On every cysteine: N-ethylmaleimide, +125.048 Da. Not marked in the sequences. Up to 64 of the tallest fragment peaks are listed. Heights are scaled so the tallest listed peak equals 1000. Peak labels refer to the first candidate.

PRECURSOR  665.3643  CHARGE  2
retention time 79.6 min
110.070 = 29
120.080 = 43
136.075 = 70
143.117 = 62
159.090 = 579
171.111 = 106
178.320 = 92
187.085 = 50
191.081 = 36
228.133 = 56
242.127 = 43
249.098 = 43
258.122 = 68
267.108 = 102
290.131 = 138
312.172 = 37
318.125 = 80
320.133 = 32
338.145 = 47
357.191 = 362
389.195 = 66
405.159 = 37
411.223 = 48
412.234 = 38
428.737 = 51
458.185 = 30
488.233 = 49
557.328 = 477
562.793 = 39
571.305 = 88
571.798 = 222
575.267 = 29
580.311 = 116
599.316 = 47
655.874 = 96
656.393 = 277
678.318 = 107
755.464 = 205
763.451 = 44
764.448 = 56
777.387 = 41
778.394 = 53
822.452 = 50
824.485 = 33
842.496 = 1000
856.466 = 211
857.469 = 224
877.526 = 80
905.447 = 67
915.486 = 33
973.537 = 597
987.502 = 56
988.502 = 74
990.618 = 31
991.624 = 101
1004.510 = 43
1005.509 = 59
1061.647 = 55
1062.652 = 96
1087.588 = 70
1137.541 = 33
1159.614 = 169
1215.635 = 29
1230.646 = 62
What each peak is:
557.33  y5
656.39  y6 +V
755.46  y7 +V
842.50  y8 +S
973.54  y9 +M
1159.61  y10 +W
580.31  y10++
1230.65  y11 +A
171.11  b2 +VA
357.19  b3 +W
488.23  b4 +M
575.27  b5 +S
824.49  y8-H2O
571.31  y10-H2O++
571.80  y10-NH3++
143.12  a2
258.12  AW internal
290.13  WM-CO internal
318.13  WM internal
405.16  WMS internal
411.22  PALE internal
159.09  imm(W)
Matches: {"VAWMSVVPALEK": "99%"}
Monoisotopic mass: 1328.7162 Da
Share of listed intensity explained: 64%
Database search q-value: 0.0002
Another precursor seems to contribute: HDAPGSLVQVMPTSIWPR (3+, m/z 664.34): b7 678.32, b8 777.39, y7 856.47, b9 905.45, y8 987.50, b10 1004.51

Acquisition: The study covers Yarrowia lipolytica and Rhodotorula toruloides. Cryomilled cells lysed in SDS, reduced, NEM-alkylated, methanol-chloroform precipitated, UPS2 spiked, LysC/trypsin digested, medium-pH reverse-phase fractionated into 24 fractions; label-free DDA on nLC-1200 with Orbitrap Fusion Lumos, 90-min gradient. Sample conditions: strain: IFO0880; material: cells; method: label-free data-dependent acquisition, Orbitrap Fusion Lumos. Digestion enzyme: trypsin. Frag. method: HCD.